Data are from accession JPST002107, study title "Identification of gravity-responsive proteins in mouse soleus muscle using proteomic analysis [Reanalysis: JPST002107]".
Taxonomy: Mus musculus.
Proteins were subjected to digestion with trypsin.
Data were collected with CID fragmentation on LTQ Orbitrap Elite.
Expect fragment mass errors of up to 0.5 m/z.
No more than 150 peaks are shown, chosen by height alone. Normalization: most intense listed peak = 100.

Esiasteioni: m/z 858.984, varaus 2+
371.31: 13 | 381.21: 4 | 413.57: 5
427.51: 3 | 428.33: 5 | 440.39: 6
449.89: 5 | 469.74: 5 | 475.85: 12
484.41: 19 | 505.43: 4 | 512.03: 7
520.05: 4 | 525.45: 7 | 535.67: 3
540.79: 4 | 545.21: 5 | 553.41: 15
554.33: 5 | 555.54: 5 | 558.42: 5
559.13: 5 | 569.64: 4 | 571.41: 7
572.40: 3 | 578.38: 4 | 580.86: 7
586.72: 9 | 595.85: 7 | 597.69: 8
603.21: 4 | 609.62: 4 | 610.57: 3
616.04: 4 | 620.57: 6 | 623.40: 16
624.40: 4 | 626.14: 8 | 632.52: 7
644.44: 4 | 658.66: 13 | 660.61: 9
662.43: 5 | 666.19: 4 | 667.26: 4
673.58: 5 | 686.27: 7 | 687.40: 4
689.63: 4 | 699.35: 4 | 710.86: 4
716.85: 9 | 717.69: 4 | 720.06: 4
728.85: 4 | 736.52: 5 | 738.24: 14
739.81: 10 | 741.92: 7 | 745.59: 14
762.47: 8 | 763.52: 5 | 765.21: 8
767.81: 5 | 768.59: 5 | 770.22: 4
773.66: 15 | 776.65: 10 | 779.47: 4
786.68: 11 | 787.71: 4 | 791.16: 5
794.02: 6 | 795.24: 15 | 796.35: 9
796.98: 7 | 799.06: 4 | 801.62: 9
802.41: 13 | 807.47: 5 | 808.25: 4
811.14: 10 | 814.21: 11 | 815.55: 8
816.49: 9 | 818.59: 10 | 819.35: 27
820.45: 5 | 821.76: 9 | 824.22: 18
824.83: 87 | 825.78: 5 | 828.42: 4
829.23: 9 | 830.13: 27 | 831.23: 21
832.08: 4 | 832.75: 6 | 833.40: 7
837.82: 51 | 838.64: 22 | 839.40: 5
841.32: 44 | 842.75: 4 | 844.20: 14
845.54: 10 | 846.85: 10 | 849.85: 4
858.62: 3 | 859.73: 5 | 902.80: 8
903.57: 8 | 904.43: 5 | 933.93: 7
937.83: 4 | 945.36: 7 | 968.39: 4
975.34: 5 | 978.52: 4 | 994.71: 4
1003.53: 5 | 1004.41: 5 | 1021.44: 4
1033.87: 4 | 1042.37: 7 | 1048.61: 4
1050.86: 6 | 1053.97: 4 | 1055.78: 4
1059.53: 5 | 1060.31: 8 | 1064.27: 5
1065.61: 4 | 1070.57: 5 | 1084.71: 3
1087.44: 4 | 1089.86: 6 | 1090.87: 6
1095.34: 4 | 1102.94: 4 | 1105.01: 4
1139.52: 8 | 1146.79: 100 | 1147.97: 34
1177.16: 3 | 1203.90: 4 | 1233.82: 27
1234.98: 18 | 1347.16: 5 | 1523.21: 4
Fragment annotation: y5 (658.66), y9 (1146.79), y10 +S (1233.82), y12 2+ +QL (738.24), b3 +IEQ (371.31), b4 +L (484.41), b5 +S (571.41), b7 +PF (815.55), b5-H2O (553.41), y9 M+1 (1147.97), y10 M+1 (1234.98)
Plausible peptides:
- IEQLSPFPFD(+57.02)LLLK, probability 55%
- IEQLSPFPFDLLLK(+57.02), probability 15%
Observed mass: 1715.953 Da